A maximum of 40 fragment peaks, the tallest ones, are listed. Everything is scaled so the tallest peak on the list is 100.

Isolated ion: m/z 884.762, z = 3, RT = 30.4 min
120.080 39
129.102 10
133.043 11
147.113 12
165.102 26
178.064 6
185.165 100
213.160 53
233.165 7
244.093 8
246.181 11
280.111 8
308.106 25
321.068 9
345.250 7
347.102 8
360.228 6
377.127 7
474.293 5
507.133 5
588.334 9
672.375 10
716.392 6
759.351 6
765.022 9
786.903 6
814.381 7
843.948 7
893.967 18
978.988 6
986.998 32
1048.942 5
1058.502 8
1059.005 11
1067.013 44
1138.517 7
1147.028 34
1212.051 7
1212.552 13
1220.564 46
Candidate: VIFC(cam)C(cam)GETLEEREANKQNEVVK
Probability: 99%
Modified residues: carbamidomethylation on C4 and carbamidomethylation on C5; Elemental formula: C111H182N32O39S2; Theoretical neutral mass: 2651.2683 Da; Backbone bonds with an ion: 12 of 21; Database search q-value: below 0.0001; Organism: Prevotella intermedia; Measured neutral mass: 2651.264 Da; Stretches of unproven order: V1-I2, G6-E7, T8-L9, E10-K16
Annotation: {"F immonium": 120.080, "y1-H2O": 129.102, "C(cam) immonium": 133.043, "y1": 147.113, "a2": 185.165, "b2": 213.160, "NE internal": 244.093, "y2": 246.181, "FC(cam)-CO internal": 280.111, "FC(cam) internal": 308.106, "C(cam)C(cam) internal": 321.068, "y3": 345.250, "C(cam)GE internal": 347.102, "b3": 360.228, "y4": 474.293, "C(cam)C(cam)GE internal": 507.133, "y5": 588.334, "y6": 716.392, "y19(3+)": 765.022, "y13(2+)": 786.903, "y15(2+)": 893.967, "y17(2+)": 986.998, "y18-NH3(2+)": 1058.502, "y18-NH3(2+) iso1": 1059.005, "y18(2+)": 1067.013, "y19-NH3(2+)": 1138.517, "y19(2+)": 1147.028, "y20-NH3(2+)": 1212.051, "y20-NH3(2+) iso1": 1212.552, "y20(2+)": 1220.564}

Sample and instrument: The biological material was derived from Prevotella intermedia ATCC 25611 = DSM 20706. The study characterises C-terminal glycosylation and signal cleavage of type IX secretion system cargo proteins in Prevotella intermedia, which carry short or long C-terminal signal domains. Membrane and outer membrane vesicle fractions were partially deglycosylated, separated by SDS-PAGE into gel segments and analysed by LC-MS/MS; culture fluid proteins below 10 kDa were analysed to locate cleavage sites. Recorded for this sample: strain: ATCC 25611; medium: brain-heart infusion and tryptic soy broth with hemin, vitamin K and cysteine; time: 24 h growth. The proteins underwent trypsin digestion. Recorded on Orbitrap Fusion Lumos.